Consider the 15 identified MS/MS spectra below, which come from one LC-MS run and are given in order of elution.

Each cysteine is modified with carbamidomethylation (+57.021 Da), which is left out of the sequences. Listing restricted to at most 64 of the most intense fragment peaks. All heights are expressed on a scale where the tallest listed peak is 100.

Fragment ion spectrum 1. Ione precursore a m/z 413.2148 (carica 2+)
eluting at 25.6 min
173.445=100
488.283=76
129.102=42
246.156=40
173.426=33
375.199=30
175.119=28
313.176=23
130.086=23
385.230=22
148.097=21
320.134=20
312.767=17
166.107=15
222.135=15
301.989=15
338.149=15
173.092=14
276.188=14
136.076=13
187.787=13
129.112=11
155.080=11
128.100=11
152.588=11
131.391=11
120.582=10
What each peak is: 175.12 (y1) | 246.16 (y2) | 375.20 (y3) | 488.28 (y4) | 313.18 (y5 2+) | 338.15 (b3) | 320.13 (b3-H2O) | 173.09 (a2) | 129.11 (R immonium)
Sequences that fit: {"EAHLEAR": "firm, 99%"}
PTMs: none
Elemental formula: C34H56N12O12
Mass error: +1.2 ppm
Backbone bonds with an ion: 5 of 6
Neutral mass: 824.415 Da

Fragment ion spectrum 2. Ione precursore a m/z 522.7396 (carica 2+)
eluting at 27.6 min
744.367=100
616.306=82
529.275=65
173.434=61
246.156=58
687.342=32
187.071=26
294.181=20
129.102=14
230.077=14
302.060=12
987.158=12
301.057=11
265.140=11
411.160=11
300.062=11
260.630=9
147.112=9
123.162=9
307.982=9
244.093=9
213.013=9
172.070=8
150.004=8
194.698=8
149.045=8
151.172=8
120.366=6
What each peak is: 246.16 (y2) | 529.28 (y5) | 616.31 (y6) | 687.34 (y7) | 744.37 (y8) | 172.07 (b3) | 411.16 (b6-H2O) | 187.07 (int(GE)) | 244.09 (int(GGE))
Sequences that fit: {"GGGEGASPADAR": "firm, 99%"}
PTMs: none
Elemental formula: C40H65N15O18
Mass error: +1.4 ppm
Backbone bonds with an ion: 6 of 11
Neutral mass: 1043.465 Da

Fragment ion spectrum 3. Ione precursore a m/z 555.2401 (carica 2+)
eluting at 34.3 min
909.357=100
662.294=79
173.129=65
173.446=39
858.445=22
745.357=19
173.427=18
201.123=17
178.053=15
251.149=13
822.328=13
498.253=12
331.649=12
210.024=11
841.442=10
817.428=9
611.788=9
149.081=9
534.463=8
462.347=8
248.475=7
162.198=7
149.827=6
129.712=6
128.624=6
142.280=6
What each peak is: 662.29 (y5) | 331.65 (y5 2+) | 822.33 (y6) | 909.36 (y7) | 201.12 (b2) | 173.13 (a2)
Sequences that fit: {"TVSCPETCR": "good, 90%"}
PTMs: only the fixed ones
Elemental formula: C42H72N14O17S2
Mass error: +1.4 ppm
Backbone bonds with an ion: 3 of 8
Neutral mass: 1108.466 Da

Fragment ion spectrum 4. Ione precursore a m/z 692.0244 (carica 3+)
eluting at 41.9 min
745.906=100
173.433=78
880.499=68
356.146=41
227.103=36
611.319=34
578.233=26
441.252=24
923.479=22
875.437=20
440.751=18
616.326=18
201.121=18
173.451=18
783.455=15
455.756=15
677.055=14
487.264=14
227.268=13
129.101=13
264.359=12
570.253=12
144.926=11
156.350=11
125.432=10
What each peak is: 487.26 (y4) | 783.46 (y7) | 880.50 (y8) | 440.75 (y8 2+) | 745.91 (y15 2+) | 923.48 (y18 2+) | 201.12 (a2) | 356.15 (int(EPE))
Sequences that fit: {"VEPEEPGVDGGKPPAKPSQR": "good, 90%"}
PTMs: none
Elemental formula: C89H144N26O31
Mass error: +1.1 ppm
Backbone bonds with an ion: 5 of 19
Neutral mass: 2073.051 Da

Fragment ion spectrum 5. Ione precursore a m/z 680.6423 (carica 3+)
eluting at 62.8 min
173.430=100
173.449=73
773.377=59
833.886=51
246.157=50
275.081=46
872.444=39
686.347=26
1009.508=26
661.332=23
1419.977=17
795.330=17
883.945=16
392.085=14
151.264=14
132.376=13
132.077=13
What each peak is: 246.16 (y2) | 686.35 (y6) | 773.38 (y7) | 872.44 (y8) | 1009.51 (y9) | 661.33 (y13 2+) | 833.89 (y16 2+) | 275.08 (b2)
Sequences that fit: {"NCVTDEGPASHVSPEVDAR": "good, 90%"}
PTMs: only the fixed ones
Elemental formula: C82H130N26O33S
Mass error: +1.8 ppm
Backbone bonds with an ion: 8 of 18
Neutral mass: 2038.905 Da

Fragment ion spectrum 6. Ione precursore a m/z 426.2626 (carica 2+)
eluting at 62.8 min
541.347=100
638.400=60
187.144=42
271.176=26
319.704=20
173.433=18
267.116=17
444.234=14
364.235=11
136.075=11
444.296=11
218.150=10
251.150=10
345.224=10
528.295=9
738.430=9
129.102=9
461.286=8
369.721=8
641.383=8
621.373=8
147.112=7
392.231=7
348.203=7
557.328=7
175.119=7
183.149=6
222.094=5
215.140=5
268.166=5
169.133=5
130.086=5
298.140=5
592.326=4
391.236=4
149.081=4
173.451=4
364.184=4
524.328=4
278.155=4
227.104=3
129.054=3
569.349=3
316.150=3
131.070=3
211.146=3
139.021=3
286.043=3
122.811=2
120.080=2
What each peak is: 147.11 (y1) | 278.16 (y2) | 391.24 (y3) | 528.30 (y4) | 641.38 (y5) | 738.43 (y6) | 369.72 (y6 2+) | 211.15 (b2) | 461.29 (b4) | 129.10 (y1-H2O) | 130.09 (y1-NH3) | 183.15 (a2)
Sequences that fit: {"LPLHLMK": "good, 90%"}
PTMs: none
Elemental formula: C40H70N10O8S
Mass error: +0.9 ppm
Backbone bonds with an ion: 6 of 6
Neutral mass: 850.511 Da

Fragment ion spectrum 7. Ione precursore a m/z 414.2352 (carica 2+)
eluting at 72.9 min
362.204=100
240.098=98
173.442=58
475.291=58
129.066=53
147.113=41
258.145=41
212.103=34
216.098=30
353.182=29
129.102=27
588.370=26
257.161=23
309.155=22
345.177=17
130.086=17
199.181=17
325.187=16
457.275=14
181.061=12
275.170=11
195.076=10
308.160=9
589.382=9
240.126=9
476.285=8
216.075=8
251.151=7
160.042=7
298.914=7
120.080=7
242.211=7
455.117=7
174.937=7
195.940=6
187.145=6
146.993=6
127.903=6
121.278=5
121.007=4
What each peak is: 147.11 (y1) | 275.17 (y2) | 362.20 (y3) | 475.29 (y4) | 588.37 (y5) | 240.10 (b2) | 353.18 (b3) | 129.10 (y1-H2O) | 130.09 (y1-NH3) | 257.16 (y2-H2O) | 258.15 (y2-NH3) | 345.18 (y3-NH3) | 457.28 (y4-H2O) | 212.10 (a2) | 325.19 (a3) | 216.10 (int(SQ))
Sequences that fit: {"(pyro)-QQLLSQK": "firm, 99%"}
PTMs: cyclisation to pyroglutamate on the N-terminus
Elemental formula: C36H62N10O12
Mass error: +1.2 ppm
Backbone bonds with an ion: 5 of 6
Neutral mass: 826.456 Da

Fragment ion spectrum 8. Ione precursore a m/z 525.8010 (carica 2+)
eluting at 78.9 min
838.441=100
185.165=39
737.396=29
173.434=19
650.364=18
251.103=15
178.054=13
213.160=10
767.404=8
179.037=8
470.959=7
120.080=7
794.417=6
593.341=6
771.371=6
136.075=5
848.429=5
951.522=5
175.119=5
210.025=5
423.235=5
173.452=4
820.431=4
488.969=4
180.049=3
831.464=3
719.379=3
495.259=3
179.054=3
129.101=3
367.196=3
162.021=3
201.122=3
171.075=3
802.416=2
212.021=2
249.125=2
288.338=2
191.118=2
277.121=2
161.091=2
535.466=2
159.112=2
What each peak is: 175.12 (y1) | 423.24 (y3) | 593.34 (y5) | 650.36 (y6) | 737.40 (y7) | 838.44 (y8) | 951.52 (y9) | 213.16 (b2) | 719.38 (y7-H2O) | 820.43 (y8-H2O) | 185.17 (a2) | 249.13 (int(TF)) | 120.08 (F immonium)
Sequences that fit: {"VITSGGITFR": "firm, 99%"}
PTMs: none
Elemental formula: C47H79N13O14
Mass error: +0.5 ppm
Backbone bonds with an ion: 7 of 9
Neutral mass: 1049.587 Da

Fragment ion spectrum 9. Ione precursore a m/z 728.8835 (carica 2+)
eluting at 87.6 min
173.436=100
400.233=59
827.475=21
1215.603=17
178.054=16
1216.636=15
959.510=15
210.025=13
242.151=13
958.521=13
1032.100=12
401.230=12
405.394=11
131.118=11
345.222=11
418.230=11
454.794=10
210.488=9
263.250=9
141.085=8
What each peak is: 400.23 (y4) | 827.48 (y8) | 958.52 (y9) | 1215.60 (y11) | 242.15 (b2)
Sequences that fit: {"LQEQMSQLVPGAR": "good, 90%"}
PTMs: none
Elemental formula: C61H105N19O20S
Mass error: +1.4 ppm
Backbone bonds with an ion: 4 of 12
Neutral mass: 1455.752 Da

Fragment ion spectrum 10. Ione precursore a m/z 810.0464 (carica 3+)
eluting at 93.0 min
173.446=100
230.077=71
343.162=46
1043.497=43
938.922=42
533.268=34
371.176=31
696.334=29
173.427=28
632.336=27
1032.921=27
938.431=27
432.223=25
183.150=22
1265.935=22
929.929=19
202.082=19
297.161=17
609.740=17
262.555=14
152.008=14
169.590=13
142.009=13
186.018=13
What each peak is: 432.22 (y4) | 533.27 (y5) | 632.34 (y6) | 938.43 (y17 2+) | 1043.50 (y19 2+) | 230.08 (b2) | 343.16 (b3) | 202.08 (a2) | 371.18 (int(PIC))
Sequences that fit: {"NDIPICLSCGDEHTAIVTGNNK": "good, 90%"}
PTMs: only the fixed ones
Elemental formula: C99H162N30O37S2
Mass error: +0.6 ppm
Backbone bonds with an ion: 6 of 21
Neutral mass: 2427.117 Da

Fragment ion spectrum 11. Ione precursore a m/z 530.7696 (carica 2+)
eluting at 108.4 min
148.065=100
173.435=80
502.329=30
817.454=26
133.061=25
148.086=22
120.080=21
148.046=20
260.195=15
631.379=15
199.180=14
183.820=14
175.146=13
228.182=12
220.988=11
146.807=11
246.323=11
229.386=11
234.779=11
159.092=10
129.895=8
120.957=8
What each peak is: 260.20 (y2) | 502.33 (y4) | 817.45 (y6) | 159.09 (W immonium)
Sequences that fit: {"DQWELELK": "good, 90%"}
PTMs: none
Elemental formula: C48H73N11O16
Mass error: +0.9 ppm
Backbone bonds with an ion: 3 of 7
Neutral mass: 1059.525 Da

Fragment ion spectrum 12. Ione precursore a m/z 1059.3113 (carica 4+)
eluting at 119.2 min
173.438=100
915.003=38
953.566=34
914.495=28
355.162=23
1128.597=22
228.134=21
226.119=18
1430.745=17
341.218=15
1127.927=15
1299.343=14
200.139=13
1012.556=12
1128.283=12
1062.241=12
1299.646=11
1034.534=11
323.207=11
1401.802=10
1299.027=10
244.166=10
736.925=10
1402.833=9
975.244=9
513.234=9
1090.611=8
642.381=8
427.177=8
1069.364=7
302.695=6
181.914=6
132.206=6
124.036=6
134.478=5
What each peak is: 244.17 (y2) | 642.38 (y6) | 953.57 (y9) | 1401.80 (y13) | 736.93 (y14 2+) | 914.50 (y17 2+) | 1012.56 (y19 2+) | 1127.93 (y31 3+) | 228.13 (b2) | 341.22 (b3) | 323.21 (b3-H2O) | 200.14 (a2) | 355.16 (int(PQE)) | 915.00 (y17 2+ 13C)
Sequences that fit: {"QVLPQESAPTPQVPHTIQQMPVPEEAPTLHPLTPLTSPK": "good, 90%"}
PTMs: none
Elemental formula: C190H305N49O58S
Mass error: +0.4 ppm
Backbone bonds with an ion: 10 of 38
Neutral mass: 4233.216 Da

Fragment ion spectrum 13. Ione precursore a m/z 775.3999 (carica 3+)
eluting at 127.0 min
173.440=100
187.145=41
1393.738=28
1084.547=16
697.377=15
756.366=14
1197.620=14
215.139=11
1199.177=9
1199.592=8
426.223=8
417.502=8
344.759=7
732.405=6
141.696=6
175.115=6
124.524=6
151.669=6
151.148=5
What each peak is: 426.22 (y3) | 756.37 (y6) | 1084.55 (y9) | 1197.62 (y10) | 1393.74 (y12) | 697.38 (y12 2+) | 215.14 (b2) | 187.15 (a2)
Sequences that fit: {"TIENLSCLPVLNTLQMAHNR": "good, 90%"}
PTMs: only the fixed ones
Elemental formula: C98H166N30O31S2
Mass error: +0.1 ppm
Backbone bonds with an ion: 6 of 19
Neutral mass: 2323.178 Da

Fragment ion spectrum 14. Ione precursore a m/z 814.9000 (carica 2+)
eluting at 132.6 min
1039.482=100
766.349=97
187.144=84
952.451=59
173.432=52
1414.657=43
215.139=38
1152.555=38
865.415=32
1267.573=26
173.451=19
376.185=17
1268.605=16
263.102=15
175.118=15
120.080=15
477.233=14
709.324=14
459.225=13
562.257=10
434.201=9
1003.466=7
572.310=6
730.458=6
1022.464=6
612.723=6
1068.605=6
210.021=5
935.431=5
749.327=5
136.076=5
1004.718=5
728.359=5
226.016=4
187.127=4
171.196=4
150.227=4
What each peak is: 175.12 (y1) | 434.20 (y4) | 562.26 (y5) | 709.32 (y6) | 766.35 (y7) | 865.42 (y8) | 952.45 (y9) | 1039.48 (y10) | 1152.56 (y11) | 1267.57 (y12) | 1414.66 (y13) | 215.14 (b2) | 477.23 (b4) | 749.33 (y7-NH3) | 935.43 (y9-NH3) | 1022.46 (y10-NH3) | 459.23 (b4-H2O) | 572.31 (b5-H2O) | 187.14 (a2) | 263.10 (int(FD)) | 376.19 (int(IFD)) | 120.08 (F immonium)
Sequences that fit: {"TIFDLSSVGFQGSDR": "firm, 99%"}
PTMs: none
Elemental formula: C71H109N19O25
Mass error: +0.8 ppm
Backbone bonds with an ion: 11 of 14
Neutral mass: 1627.785 Da

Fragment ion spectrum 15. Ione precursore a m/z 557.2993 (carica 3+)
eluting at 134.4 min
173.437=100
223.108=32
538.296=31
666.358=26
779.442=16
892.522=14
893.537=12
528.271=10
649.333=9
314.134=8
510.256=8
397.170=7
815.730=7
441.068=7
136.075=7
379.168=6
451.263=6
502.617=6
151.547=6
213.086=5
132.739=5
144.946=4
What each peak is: 451.26 (y3) | 538.30 (y4) | 666.36 (y5) | 779.44 (y6) | 892.52 (y7) | 649.33 (y5-NH3) | 223.11 (a2) | 213.09 (int(PD)) | 314.13 (int(PDT)) | 136.08 (Y immonium)
Sequences that fit: {"SYPDTTILLQSIYR": "good, 90%"}
PTMs: none
Elemental formula: C76H120N18O24
Mass error: +2.3 ppm
Backbone bonds with an ion: 5 of 13
Neutral mass: 1668.876 Da

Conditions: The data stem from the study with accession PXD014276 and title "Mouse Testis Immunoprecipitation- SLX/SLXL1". The sample was sourced from Mus musculus. Immunoprecipitation of SLX/SLXL1 from mouse testis lysate followed by mass spectrometry. Testes from wild type, Slx knockout, Slxl1 knockout and double knockout males were compared to identify interacting proteins. Conditions of this sample: material: testis lysate; treatment: SLX/SLXL1 antibody immunoprecipitation. Peptides were generated by digestion with trypsin. The experiment used HCD for fragmentation.